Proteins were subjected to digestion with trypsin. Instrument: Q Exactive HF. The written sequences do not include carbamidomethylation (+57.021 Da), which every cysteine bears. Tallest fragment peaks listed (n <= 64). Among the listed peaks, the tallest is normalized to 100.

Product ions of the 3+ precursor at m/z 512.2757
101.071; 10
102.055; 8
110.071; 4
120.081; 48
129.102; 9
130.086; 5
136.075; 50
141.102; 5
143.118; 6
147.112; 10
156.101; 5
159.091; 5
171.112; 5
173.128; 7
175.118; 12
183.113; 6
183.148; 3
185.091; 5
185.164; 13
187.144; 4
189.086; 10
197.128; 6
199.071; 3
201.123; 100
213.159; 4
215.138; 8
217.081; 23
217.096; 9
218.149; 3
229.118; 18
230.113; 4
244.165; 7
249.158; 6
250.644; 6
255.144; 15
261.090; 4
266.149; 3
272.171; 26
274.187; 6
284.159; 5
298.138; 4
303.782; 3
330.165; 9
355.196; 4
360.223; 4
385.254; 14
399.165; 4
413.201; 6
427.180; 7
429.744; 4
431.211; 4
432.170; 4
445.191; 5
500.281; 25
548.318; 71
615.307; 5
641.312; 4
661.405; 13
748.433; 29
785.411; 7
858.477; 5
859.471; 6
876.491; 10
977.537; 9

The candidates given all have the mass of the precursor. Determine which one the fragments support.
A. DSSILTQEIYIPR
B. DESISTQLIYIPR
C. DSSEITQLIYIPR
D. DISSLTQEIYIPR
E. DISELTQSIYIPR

Best fit: E
A count of matched b and y ions gives 5 for A, 6 for B, 5 for C, 6 for D and 10 for E.

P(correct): 99%
Ion assignments: 175.118 is y1, 272.171 is y2, 385.254 is y3, 548.318 is y4, 661.405 is y5, 748.433 is y6, 876.491 is y7, 977.537 is y8, 229.118 is b2, 445.191 is b4, 255.144 is y2-NH3, 266.149 is y4-NH3^2+, 858.477 is y7-H2O, 859.471 is y7-NH3, 429.744 is y7-H2O^2+, 298.138 is b3-H2O, 427.180 is b4-H2O, 641.312 is b6-H2O, 201.123 is a2, 187.144 is LT-CO internal, 189.086 is SE-CO internal, 197.128 is LT-H2O internal, 199.071 is SE-H2O internal, 215.138 is LT internal, 217.081 is SE internal, 230.113 is TQ internal, 330.165 is ISE internal, 431.211 is SELT internal, 101.071 is imm Q, 102.055 is imm E, 136.075 is imm Y